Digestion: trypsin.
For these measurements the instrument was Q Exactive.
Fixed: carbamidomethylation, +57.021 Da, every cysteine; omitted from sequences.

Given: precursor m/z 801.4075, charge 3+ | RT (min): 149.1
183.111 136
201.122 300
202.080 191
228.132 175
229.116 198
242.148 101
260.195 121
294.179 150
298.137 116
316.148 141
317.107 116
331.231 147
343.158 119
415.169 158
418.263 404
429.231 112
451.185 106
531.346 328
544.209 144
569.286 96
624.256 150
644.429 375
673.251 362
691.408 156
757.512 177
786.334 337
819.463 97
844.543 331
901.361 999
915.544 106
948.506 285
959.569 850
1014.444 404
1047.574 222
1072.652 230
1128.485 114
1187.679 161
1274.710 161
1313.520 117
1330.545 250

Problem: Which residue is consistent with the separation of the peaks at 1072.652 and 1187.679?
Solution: Gap: 115.027 | Match: aspartate (D) | Residue mass: 115.027

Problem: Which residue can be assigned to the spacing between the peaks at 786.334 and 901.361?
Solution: The two peaks differ by 115.027; this matches aspartate (D), residue mass 115.027.

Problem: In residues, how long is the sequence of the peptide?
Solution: The peptide has 21 residues.

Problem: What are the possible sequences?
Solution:
#1 NYHEEIDINSDIDSLILSALK (99%)

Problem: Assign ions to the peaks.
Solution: b7 at 901.361, y9 at 959.569, b8 at 1014.444, y4 at 418.263, y6 at 644.429, b5 at 673.251, b6 at 786.334, y8 at 844.543, y5 at 531.346, y4-NH3++ at 201.122, b11 at 1330.545, y10 at 1072.652, int. ID at 229.116, int. NS at 202.080, y7 at 757.512, y12 at 1274.710, y11 at 1187.679, b3 at 415.169, y3 at 331.231, b4 at 544.209, int. SDI at 316.148, y2 at 260.195, b11-NH3 at 1313.520, int. NSD at 317.107, int. SDI-H2O at 298.137, b9 at 1128.485, int. IDSL at 429.231, b7++ at 451.185
Looks chimeric with: LNDAFQVLSGALQVEQGNLLFK, charge 3, m/z 802.10; its peaks: b2 at 228.132, y2 at 294.179, b3 at 343.158, y6 at 691.408, y7 at 819.463, y8 at 948.506, y9 at 1047.574